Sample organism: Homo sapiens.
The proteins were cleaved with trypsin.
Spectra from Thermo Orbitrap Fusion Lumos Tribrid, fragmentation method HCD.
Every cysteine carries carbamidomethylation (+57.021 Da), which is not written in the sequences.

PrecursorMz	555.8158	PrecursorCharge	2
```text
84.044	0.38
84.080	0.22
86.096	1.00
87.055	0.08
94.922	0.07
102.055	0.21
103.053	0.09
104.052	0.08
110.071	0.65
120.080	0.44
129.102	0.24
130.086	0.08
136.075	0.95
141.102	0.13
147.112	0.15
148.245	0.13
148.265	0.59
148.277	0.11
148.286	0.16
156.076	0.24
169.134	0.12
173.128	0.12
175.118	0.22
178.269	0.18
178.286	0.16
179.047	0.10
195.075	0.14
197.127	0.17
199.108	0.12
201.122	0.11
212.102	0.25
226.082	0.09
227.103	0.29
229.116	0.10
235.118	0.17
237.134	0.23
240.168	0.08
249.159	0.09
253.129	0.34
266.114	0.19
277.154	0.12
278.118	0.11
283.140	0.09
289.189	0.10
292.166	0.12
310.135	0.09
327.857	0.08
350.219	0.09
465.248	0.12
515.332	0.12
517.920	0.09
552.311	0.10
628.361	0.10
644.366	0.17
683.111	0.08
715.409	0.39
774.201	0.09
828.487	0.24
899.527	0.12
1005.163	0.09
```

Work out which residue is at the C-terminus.
Residue: arginine (R).

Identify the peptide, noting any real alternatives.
{"NPALAELNLR": 0.99}

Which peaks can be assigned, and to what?
* 86.096 = immonium L/I
* 715.409 = y6
* 84.044 = immonium E-H2O
* 212.102 = b2
* 828.487 = y7
* 175.118 = y1
* 102.055 = immonium E
* 266.114 = b3-NH3
* 644.366 = y5
* 195.075 = b2-NH3
* 899.527 = y8
* 515.332 = y4
* 283.140 = b3
* 87.055 = a1

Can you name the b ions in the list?
b2 and b3.

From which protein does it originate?
Ribonuclease inhibitor (RNH1, P13489), residues 55 to 64.

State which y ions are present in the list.
y1, y4, y5, y6, y7 and y8.